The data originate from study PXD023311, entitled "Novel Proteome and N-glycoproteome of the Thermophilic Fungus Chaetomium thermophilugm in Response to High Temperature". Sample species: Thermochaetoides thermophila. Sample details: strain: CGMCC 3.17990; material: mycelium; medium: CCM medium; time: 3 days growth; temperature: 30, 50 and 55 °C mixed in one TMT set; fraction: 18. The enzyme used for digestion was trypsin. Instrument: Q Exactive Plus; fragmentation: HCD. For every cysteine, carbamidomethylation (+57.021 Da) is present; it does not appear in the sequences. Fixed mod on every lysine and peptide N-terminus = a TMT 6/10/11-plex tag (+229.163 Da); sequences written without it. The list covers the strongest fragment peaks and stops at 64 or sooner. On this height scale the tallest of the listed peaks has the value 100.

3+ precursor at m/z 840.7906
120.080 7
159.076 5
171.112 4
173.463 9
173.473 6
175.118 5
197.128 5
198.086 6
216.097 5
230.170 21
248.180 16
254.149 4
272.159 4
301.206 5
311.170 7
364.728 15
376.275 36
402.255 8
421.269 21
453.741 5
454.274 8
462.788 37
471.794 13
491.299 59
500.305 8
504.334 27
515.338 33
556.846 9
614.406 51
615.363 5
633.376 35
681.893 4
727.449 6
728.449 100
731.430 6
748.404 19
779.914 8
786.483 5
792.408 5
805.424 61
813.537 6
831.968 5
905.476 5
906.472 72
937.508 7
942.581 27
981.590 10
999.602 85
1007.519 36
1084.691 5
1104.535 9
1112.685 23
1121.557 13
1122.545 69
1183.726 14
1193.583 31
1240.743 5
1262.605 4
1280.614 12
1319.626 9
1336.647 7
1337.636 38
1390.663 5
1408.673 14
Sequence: ATLVNLTGLAGSAN[Deamidated]TTGDEQK
ID confidence: 98%
PTMs: deamidation on N14
Calculated monoisotopic mass: 2519.3485 Da
Error: +0.6 ppm
Share of listed intensity explained: 75%
Cleavages seen: 19 of 20
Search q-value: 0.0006
Organism: Chaetomium thermophilum
Order not shown by the fragments: L6-T7
Fragment assignments: internal TG (159.076); internal GL (171.112); internal AGS-H2O (198.086); internal AGS (216.097); tag ion (230.170); internal LTG-H2O (254.149); internal LTG (272.159); b1 (301.206); y1 (376.275); b2 (402.255); y6++ (453.741); y2 (504.334); b3 (515.338); b4 (614.406); y3-H2O (615.363); y3 (633.376); b5 (728.449); y4 (748.404); y5 (805.424); y6 (906.472); b7 (942.581); b8-H2O (981.590); b8 (999.602); y7 (1007.519); a9 (1084.691); y8-H2O (1104.535); b9 (1112.685); y8 (1122.545); b10 (1183.726); y9 (1193.583); b11 (1240.743); y10-H2O (1262.605); y10 (1280.614); y11-H2O (1319.626); y11 (1337.636); y12-H2O (1390.663); y12 (1408.673)